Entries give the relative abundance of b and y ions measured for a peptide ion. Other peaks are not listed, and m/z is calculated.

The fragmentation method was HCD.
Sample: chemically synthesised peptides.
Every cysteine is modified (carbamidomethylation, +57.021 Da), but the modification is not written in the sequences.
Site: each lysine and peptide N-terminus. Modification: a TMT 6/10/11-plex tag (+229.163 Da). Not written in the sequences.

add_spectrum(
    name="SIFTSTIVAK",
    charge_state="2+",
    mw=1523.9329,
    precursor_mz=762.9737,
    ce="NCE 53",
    peak_list={317.20: (999, "b1"), 376.28: (140, "y1"), 430.29: (360, "b2"), 447.31: (140, "y2"), 546.38: (50, "y3"), 577.35: (230, "b3"), 678.40: (140, "b4"), 765.43: (80, "b5"), 866.48: (30, "b6")}
)

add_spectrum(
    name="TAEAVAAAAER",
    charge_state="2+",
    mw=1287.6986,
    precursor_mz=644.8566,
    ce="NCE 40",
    peak_list={175.12: (999, "y1"), 304.16: (63, "y2"), 331.22: (305, "b1"), 375.20: (74, "y3"), 402.26: (158, "b2"), 446.24: (74, "y4"), 517.27: (84, "y5"), 531.30: (305, "b3"), 588.31: (116, "y6"), 602.33: (494, "b4"), 687.38: (84, "y7"), 701.40: (326, "b5"), 758.42: (179, "y8"), 772.44: (284, "b6"), 843.48: (158, "b7"), 887.46: (74, "y9"), 914.51: (84, "b8"), 958.50: (137, "y10"), 985.55: (32, "b9")}
)

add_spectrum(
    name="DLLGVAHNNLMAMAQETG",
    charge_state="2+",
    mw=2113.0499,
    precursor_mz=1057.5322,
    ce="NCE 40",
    peak_list={177.09: (30, "y2"), 345.20: (170, "b1"), 458.28: (130, "b2"), 571.37: (130, "b3"), 582.32: (999, "b9(2+)"), 628.39: (290, "b4"), 638.86: (609, "b10(2+)"), 704.38: (200, "b11(2+)"), 727.46: (390, "b5"), 739.90: (210, "b12(2+)"), 798.49: (529, "b6"), 805.42: (20, "b13(2+)"), 935.55: (70, "b7"), 1049.59: (30, "b8"), 1163.64: (40, "b9"), 1276.72: (20, "b10"), 1407.76: (10, "b11")}
)

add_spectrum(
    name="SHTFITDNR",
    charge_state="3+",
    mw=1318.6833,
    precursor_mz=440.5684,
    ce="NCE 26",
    peak_list={175.12: (250, "y1"), 227.63: (139, "b2(2+)"), 253.12: (28, "y4(2+)"), 278.16: (721, "b3(2+)"), 289.16: (971, "y2"), 309.66: (28, "y5(2+)"), 317.20: (55, "b1"), 351.69: (555, "b4(2+)"), 404.19: (111, "y3"), 408.23: (250, "b5(2+)"), 433.72: (55, "y7(2+)"), 454.26: (583, "b2"), 505.24: (999, "y4"), 516.27: (305, "b7(2+)"), 555.31: (278, "b3"), 618.32: (860, "y5"), 702.38: (139, "b4"), 765.39: (361, "y6")}
)